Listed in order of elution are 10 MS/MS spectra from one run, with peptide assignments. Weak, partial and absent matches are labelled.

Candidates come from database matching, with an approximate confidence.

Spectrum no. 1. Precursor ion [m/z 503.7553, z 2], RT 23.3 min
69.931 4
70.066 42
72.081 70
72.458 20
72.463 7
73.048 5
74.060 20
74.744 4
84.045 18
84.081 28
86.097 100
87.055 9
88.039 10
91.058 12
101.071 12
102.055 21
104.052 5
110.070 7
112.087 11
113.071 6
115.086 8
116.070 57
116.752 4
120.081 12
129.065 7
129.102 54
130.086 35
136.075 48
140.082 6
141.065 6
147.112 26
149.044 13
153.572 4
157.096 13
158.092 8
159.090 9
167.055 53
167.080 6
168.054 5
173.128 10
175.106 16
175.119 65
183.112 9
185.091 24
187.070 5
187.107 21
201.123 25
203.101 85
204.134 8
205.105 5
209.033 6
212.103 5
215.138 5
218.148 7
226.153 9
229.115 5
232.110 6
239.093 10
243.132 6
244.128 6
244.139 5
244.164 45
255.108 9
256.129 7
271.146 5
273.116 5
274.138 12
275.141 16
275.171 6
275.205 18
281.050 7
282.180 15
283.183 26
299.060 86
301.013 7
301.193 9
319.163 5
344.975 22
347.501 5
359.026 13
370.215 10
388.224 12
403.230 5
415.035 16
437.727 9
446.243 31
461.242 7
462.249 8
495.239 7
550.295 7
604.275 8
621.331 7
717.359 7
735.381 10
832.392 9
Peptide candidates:
* DRNAFLDR, probability 0.95
Theoretical neutral mass: 1005.4992 Da
Peak assignments: Imm-L/I = 86.097, Imm-N = 87.055, a1 = 88.039, Imm-R-NH3 = 112.087, Imm-F = 120.081, y1-NH3 = 158.092, y1 = 175.119, b4^2+ = 229.115, a2 = 244.139, b2-NH3 = 255.108, y2-NH3 = 273.116, y3 = 403.230, y7-NH3^2+ = 437.727, y7^2+ = 446.243, prec-NH3^2+ = 495.239, y4 = 550.295, b5 = 604.275, y5 = 621.331, b6 = 717.359, y6 = 735.381, b7 = 832.392

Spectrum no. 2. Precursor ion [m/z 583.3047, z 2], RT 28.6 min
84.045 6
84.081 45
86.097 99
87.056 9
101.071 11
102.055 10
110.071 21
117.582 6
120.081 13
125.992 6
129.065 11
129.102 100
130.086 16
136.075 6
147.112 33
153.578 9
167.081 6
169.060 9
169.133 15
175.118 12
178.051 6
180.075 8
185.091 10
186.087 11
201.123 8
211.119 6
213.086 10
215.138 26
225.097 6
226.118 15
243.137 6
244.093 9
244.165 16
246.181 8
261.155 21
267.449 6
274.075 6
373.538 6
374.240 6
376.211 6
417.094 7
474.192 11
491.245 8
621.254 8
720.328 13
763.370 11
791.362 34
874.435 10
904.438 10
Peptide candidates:
* DRSDFVAINK picked at isotope +1, probability 0.99
Theoretical neutral mass: 1163.5935 Da
Peak assignments: Imm-K-NH3 = 84.081, Imm-L/I = 86.097, Imm-N = 87.056, Imm-F = 120.081, y1-H2O = 129.102, y1-NH3 = 130.086, y1 = 147.112, y2 = 261.155, y3 = 374.240, b4 = 474.192, b5 = 621.254, b6 = 720.328, a7 = 763.370, b7 = 791.362, b8 = 904.438

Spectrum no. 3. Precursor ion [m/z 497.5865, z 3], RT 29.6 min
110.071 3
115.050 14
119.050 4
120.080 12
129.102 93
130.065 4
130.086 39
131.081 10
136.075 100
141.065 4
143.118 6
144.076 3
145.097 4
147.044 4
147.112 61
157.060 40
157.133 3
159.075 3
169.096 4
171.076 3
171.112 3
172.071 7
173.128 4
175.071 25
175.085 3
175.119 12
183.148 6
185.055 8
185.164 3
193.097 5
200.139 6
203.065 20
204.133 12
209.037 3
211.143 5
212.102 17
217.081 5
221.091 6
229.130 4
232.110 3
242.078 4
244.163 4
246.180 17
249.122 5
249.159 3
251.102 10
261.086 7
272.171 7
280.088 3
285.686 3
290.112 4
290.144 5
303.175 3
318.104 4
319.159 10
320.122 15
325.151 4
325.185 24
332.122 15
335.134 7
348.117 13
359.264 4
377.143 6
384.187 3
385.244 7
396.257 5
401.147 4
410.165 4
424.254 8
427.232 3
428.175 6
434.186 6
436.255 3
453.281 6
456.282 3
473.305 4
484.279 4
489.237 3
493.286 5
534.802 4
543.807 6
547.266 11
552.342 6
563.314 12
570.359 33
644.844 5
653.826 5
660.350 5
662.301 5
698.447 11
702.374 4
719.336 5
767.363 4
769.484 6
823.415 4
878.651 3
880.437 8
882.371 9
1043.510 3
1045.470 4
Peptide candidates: none found

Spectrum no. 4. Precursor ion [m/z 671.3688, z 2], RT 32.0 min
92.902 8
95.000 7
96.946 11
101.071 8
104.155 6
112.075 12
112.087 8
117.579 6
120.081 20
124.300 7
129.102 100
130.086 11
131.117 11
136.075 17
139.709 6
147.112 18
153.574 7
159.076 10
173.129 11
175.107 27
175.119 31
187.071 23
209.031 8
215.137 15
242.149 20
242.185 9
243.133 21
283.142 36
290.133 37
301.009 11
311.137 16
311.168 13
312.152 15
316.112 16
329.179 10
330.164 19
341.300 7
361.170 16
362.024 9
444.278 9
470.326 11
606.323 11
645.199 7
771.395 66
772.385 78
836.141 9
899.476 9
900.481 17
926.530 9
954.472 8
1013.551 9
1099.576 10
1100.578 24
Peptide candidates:
* IQSLKPEQ(+0.98)IER, probability 0.85
Theoretical neutral mass: 1340.7300 Da
Peak assignments: Imm-Q = 101.071, Imm-R-NH3 = 112.087, y1 = 175.119, b2 = 242.149, b3-H2O = 311.168, b3-NH3 = 312.152, b3 = 329.179, y10-NH3^2+ = 606.323, y6 = 772.385, y7 = 900.481, y8 = 1013.551, y9 = 1100.578

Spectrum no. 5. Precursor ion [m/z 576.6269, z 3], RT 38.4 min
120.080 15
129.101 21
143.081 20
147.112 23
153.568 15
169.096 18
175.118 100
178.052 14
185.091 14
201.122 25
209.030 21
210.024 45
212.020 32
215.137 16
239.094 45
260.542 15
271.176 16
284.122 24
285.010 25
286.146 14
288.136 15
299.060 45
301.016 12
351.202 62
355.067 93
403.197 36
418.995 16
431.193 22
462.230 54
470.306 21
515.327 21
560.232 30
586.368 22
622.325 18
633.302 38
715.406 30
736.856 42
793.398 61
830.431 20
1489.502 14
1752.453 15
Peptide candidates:
* AALNDREQN(+0.98)EAGGILR, probability 0.98
Theoretical neutral mass: 1726.8598 Da
Peak assignments: b2 = 143.081, y1 = 175.118, y2-NH3 = 271.176, y5 = 515.327, y6 = 586.368, y11^2+ = 622.325, y7 = 715.406, y13^2+ = 736.856, y14^2+ = 793.398, y8 = 830.431

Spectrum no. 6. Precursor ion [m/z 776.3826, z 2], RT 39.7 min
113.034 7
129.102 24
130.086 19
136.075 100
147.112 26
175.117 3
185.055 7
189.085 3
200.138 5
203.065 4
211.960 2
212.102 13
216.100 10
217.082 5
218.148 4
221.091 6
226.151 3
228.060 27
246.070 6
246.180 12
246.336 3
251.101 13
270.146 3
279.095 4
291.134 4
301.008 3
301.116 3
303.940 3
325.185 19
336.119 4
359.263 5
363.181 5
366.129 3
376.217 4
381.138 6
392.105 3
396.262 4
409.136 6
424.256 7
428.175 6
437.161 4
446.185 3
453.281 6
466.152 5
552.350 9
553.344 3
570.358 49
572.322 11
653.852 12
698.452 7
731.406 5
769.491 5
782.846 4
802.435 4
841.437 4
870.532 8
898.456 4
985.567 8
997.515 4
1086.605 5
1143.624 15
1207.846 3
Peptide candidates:
* (+43.01)-SDYGTDTAKPNLVK, probability 0.90
Theoretical neutral mass: 1550.7577 Da
Peak assignments: y1-H2O = 129.102, y1-NH3 = 130.086, Imm-Y = 136.075, y1 = 147.112, int TD-CO = 189.085, int AK = 200.138, int PN = 212.102, int TD = 217.082, int YG = 221.091, b2-H2O = 228.060, b2 = 246.070, y2 = 246.180, int DY-CO = 251.101, int DY = 279.095, int PNL = 325.185, int DYG = 336.119, y3 = 359.263, a3 = 381.138, b3 = 409.136, int PNLV = 424.256, int DYGT = 437.161, int KPNL = 453.281, b4 = 466.152, y5 = 570.358, y11^2+ = 572.322, y12^2+ = 653.852, y6 = 698.452, y7 = 769.491, y8 = 870.532, y9 = 985.567, y10 = 1086.605, y11 = 1143.624

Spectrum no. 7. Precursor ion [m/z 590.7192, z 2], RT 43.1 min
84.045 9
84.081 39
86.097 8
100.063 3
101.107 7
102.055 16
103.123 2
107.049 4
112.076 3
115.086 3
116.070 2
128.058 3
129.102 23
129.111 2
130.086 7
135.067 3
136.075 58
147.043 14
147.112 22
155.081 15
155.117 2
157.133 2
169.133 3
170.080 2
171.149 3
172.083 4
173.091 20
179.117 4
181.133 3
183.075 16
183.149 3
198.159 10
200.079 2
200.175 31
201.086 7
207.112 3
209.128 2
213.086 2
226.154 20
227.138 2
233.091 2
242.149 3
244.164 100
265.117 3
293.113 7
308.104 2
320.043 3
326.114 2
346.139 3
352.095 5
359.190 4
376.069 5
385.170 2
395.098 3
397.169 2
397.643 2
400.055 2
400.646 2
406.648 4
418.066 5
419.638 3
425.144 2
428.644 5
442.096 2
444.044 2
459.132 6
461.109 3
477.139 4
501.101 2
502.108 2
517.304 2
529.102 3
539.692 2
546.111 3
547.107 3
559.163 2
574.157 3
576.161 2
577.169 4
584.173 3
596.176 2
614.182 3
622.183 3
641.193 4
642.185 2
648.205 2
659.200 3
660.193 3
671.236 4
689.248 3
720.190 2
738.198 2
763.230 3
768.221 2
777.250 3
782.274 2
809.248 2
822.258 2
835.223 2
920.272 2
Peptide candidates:
* EAYELYDPK, carrying an iron(III) ion in place of three protons (+52.911 Da) at an undetermined site, probability 0.90
Peak assignments: Imm-E-H2O = 84.045, Imm-K-NH3 = 84.081, Imm-L/I = 86.097, Imm-K = 101.107, a1 = 102.055, y1-H2O = 129.102, y1-NH3 = 130.086, Imm-Y = 136.075, y1 = 147.112, a2 = 173.091, b2-H2O = 183.075, b2 = 201.086, int DP = 213.086, y2-H2O = 226.154, y2-NH3 = 227.138, y2 = 244.164, b3-H2O = 346.139, y3 = 359.190, b4 = 546.111, b6 = 822.258

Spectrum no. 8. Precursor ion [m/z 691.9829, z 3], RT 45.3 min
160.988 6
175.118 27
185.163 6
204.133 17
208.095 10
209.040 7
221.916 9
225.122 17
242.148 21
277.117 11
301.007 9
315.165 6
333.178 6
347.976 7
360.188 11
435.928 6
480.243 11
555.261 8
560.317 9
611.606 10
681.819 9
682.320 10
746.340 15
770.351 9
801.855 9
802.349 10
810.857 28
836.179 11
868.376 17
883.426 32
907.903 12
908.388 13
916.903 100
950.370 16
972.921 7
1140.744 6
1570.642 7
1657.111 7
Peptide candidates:
* IQPDEEATGLDLSQHNER and a sodium ion in place of a proton (+21.982 Da), position not fixed by the fragments, probability 0.90
Peak assignments: y1 = 175.118, b2-NH3 = 225.122, b2 = 242.148, y4 = 555.261, y16^3+ = 611.606, y12^2+ = 681.819, y12^2+ iso1 = 682.320, y13^2+ = 746.340, y6 = 770.351, y14-H2O^2+ = 801.855, y14-NH3^2+ = 802.349, y14^2+ = 810.857, y15^2+ = 868.376, y7 = 883.426, y16-H2O^2+ = 907.903, y16-NH3^2+ = 908.388, y16^2+ = 916.903

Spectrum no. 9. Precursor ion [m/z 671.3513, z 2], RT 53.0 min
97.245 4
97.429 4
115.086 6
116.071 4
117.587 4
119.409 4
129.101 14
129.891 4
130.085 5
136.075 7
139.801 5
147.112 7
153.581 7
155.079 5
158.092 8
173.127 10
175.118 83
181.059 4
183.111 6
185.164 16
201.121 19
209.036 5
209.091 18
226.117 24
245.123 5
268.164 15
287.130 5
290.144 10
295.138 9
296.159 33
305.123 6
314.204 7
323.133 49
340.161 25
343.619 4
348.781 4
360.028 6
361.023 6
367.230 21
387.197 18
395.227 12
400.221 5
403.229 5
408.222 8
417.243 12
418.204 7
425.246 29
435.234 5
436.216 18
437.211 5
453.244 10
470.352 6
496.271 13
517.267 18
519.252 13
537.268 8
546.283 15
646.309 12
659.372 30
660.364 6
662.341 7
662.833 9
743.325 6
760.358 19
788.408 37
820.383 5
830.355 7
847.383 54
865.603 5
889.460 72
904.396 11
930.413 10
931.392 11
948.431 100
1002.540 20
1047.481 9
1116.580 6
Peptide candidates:
* KN(-17.03)NLTELELER, probability 0.70
Peak assignments: y1-NH3 = 158.092, y1 = 175.118, b2-NH3 = 209.091, b2 = 226.117, y2-NH3 = 287.130, b3-NH3 = 323.133, b3 = 340.161, y3-NH3 = 400.221, y3 = 417.243, a4 = 425.246, b4-H2O = 435.234, b4-NH3 = 436.216, b4 = 453.244, b5-NH3 = 537.268, y4 = 546.283, y5 = 659.372, prec-H2O^2+ = 662.341, prec-NH3^2+ = 662.833, y6 = 788.408, y7 = 889.460, y8 = 1002.540, y9 = 1116.580

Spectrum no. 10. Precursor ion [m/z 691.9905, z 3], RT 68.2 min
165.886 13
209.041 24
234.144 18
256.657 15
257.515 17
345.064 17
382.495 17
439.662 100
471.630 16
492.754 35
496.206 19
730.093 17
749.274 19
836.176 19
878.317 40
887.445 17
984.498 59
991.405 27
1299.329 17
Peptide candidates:
* AGPELNEEIVPPEANLESK with a calcium ion in place of two protons (+37.947 Da); the site is not settled, probability 0.40
Peak assignments: y2 = 234.144, y9^2+ = 492.754, b7 = 749.274, b8 = 878.317, y8 = 887.445, y9 = 984.498, b9 = 991.405

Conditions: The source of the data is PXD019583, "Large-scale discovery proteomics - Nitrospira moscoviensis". The sample analysed here came from Nitrospira moscoviensis. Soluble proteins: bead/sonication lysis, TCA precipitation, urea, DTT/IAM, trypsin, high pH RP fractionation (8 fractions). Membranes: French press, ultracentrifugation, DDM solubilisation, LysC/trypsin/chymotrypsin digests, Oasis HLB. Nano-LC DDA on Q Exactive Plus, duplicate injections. Experimental condition: run type: fraction series; strain: M-1; genome: NZ_CP011801.1; material: cells; medium: NOB mineral salts medium with nitrite; setting: membrane bioreactor, steady state; extract: soluble protein fraction, high pH reversed-phase fractionated; fraction: high pH fraction 2. Digestion: trypsin.